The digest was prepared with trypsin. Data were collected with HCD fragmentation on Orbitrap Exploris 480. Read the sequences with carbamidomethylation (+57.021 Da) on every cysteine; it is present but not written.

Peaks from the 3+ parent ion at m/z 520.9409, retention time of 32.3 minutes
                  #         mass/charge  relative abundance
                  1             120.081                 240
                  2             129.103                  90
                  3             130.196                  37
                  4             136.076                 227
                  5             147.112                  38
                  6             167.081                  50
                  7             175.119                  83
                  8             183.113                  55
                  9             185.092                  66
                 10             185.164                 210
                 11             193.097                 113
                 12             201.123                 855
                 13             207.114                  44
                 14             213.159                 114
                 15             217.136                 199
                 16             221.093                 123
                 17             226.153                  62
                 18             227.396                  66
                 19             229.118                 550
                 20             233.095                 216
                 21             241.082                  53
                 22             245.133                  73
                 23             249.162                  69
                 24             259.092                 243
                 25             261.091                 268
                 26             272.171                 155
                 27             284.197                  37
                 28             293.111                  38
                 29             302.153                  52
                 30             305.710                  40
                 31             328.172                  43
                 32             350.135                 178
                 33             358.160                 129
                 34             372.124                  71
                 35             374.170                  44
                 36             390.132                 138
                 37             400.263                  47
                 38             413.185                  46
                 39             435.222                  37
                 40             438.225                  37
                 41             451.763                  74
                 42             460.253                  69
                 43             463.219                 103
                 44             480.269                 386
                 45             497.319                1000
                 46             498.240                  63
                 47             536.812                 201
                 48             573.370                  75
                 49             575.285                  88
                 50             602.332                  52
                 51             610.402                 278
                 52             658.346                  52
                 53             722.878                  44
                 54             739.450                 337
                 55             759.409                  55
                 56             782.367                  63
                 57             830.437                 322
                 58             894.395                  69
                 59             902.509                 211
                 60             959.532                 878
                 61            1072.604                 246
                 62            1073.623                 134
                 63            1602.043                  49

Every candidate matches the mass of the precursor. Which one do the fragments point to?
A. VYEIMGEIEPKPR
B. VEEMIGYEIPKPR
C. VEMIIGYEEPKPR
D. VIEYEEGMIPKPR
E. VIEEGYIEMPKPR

B
b and y ions matched: 6 for A, 17 for B, 6 for C, 8 for D and 6 for E.

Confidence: very high, 99%
Marked peaks: 136.076 = Y immonium, 175.119 = y1, 193.097 = GY-CO internal, 201.123 = a2, 217.136 = MI-CO internal, 221.093 = GY internal, 226.153 = PK internal, 229.118 = b2, 233.095 = EM-CO internal, 241.082 = EE-H2O internal, 245.133 = MI internal, 249.162 = y4(2+), 259.092 = EE internal, 261.091 = EM internal, 272.171 = y2, 293.111 = YE internal, 302.153 = MIG internal, 305.710 = y5(2+), 350.135 = GYE internal, 358.160 = b3, 372.124 = EEM-H2O internal, 390.132 = EEM internal, 400.263 = y3, 451.763 = y7(2+), 463.219 = IGYE internal, 480.269 = y8(2+), 497.319 = y4, 536.812 = y9(2+), 602.332 = y10(2+), 610.402 = y5, 658.346 = y11-NH3(2+), 739.450 = y6, 902.509 = y7, 959.532 = y8, 1072.604 = y9